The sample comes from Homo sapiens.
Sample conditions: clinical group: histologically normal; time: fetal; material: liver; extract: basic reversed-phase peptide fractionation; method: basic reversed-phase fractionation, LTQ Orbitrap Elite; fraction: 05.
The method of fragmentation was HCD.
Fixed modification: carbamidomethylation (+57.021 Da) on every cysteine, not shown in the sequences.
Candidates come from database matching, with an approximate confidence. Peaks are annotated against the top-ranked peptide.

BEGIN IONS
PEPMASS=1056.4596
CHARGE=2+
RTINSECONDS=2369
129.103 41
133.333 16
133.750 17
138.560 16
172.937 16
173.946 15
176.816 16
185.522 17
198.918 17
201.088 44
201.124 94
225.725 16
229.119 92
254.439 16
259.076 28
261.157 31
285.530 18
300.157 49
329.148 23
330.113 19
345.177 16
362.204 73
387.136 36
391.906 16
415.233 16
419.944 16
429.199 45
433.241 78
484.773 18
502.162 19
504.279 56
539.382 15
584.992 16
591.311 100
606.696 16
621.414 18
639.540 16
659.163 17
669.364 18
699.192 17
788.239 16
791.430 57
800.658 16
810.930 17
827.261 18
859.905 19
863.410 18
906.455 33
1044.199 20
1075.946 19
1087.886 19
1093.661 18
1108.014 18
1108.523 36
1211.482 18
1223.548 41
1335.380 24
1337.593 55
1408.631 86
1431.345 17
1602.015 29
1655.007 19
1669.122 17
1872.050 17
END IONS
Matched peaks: 261.157 is y2, 362.204 is y3, 433.241 is y4, 504.279 is y5, 591.311 is y6, 791.430 is y8, 906.455 is y9, 1108.523 is y11, 1223.548 is y12, 1337.593 is y13, 1408.631 is y14, 229.119 is b2, 300.157 is b3, 429.199 is b4, 129.103 is y1-H2O, 345.177 is y3-NH3, 415.233 is y4-H2O, 201.124 is a2, 201.088 is internal AE, 329.148 is internal AEQ
Peptide: DLAEQM[Oxidation]ANDSDDSISAATNK
Conf.: secure
Alternatives: nothing close
Mods: oxidation on M6; Calculated monoisotopic mass: 2110.8961 Da; Precursor mass error: +4.1 ppm; Cleavages seen: 14 of 19; Source protein: Double-strand break repair protein MRE11 (MRE11, P49959)